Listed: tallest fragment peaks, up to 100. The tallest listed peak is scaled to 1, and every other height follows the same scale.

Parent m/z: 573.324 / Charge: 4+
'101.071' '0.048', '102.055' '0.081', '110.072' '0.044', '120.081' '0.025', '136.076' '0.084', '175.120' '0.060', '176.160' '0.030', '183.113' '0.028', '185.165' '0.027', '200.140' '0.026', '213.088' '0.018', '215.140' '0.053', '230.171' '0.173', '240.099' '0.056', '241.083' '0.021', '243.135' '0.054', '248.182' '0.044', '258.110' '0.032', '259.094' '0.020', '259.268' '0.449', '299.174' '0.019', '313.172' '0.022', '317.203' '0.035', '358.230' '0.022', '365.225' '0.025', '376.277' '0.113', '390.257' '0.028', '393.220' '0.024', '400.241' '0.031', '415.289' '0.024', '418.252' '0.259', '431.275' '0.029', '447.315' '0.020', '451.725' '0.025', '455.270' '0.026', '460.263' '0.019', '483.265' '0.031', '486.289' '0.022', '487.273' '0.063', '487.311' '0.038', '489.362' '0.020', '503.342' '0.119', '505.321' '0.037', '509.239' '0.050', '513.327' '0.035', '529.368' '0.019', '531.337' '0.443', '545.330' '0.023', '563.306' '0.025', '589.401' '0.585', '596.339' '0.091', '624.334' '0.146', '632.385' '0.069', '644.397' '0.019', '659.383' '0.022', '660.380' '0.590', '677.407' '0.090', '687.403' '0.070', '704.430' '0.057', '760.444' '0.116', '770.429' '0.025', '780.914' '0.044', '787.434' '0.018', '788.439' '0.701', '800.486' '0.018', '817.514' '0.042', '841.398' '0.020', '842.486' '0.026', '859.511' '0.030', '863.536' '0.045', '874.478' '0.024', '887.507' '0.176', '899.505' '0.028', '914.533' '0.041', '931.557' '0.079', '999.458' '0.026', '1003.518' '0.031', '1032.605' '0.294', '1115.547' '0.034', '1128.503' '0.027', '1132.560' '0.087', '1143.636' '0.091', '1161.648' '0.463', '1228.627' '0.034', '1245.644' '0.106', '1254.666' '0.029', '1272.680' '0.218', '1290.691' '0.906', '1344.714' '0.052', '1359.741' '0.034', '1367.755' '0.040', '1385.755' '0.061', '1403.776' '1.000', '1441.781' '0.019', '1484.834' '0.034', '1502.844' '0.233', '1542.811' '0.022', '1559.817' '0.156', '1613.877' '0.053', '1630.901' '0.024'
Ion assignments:
y(1) 175.120
y(3) 589.401
y(4) 704.430
y(5) 817.514
y(6) 931.557
y(7) 1032.605
y(8) 1161.648
y(9) 1290.691
y(10) 1403.776
y(11) 1502.844
y(12) 1630.901
b(1) 317.203
b(2) 418.252
b(3) 531.337
b(4) 660.380
b(5) 788.439
b(6) 887.507
y(4)-NH3 687.403
y(5)-NH3 800.486
y(6)-NH3 914.533
y(8)-H2O 1143.636
y(9)-H2O 1272.680
y(10)-H2O 1385.755
y(11)-H2O 1484.834
y(12)-NH3 1613.877
b(2)-H2O 400.241
b(3)-H2O 513.327
b(5)-H2O 770.429
a(2) 390.257
a(3) 503.342
a(4) 632.385
a(5) 760.444
a(6) 859.511
int TI 215.140
int EQ-H2O 240.099
int EE-H2O 241.083
int IE 243.135
int EQ 258.110
int EE 259.094
int GK(+229.16) 415.289
imm. Q 101.071
imm. E 102.055
tag ion 230.171
Match: (+229.16)-STIEQVLEETNIDGK(+229.16)R - 99%
Calculated monoisotopic mass: 2289.2582 Da; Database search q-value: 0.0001; Protein match: Ribosomal RNA small subunit methyltransferase A (rsmA, P37468); Measured neutral mass: 2289.267 Da; Order taken from the database: G14-K15

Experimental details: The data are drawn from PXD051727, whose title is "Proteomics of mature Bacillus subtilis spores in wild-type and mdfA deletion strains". Biological source: Bacillus subtilis PY79. Recorded for this sample: strain: PY79; material: mature spores; extract: high pH reversed-phase peptide fraction; fraction: 3. The digestion used trypsin. Mass spectrometer: Orbitrap Fusion.